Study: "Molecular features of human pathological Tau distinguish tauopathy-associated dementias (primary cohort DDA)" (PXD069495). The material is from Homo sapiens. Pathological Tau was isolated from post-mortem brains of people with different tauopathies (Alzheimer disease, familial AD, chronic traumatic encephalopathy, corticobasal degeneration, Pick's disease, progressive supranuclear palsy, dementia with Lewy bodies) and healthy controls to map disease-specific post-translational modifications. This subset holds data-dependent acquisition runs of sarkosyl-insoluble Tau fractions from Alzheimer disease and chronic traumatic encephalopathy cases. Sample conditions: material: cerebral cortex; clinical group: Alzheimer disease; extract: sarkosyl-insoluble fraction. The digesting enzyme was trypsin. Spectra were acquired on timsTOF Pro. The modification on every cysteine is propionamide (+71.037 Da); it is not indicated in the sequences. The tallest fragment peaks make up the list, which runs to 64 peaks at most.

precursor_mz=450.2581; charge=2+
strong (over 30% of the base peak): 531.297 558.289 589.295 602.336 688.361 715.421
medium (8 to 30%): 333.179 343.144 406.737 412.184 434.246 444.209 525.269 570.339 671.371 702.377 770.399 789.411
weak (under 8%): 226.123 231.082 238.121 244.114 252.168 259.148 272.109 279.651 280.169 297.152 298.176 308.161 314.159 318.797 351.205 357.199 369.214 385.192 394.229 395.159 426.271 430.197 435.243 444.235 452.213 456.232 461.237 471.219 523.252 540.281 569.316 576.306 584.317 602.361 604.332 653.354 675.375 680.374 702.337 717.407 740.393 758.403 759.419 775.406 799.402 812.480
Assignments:
531.297	y4
602.336	y5
715.421	y6
343.144	internal APC
434.246	y3
406.737	y7++
456.232	internal IAPC
385.192	internal PCI
812.480	y7
280.169	b3-H2O
298.176	b3
351.205	b4-H2O
369.214	b4
Shortlist:
- SPIAPCIK [99%]
Chemical formula: C40H70N10O11S
Calculated mass: 898.4946 Da
Precursor mass error: +7.8 ppm
Bond coverage: 5 of 7
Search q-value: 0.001
Observed mass: 898.502 Da
Stretches of unproven order: C6-K8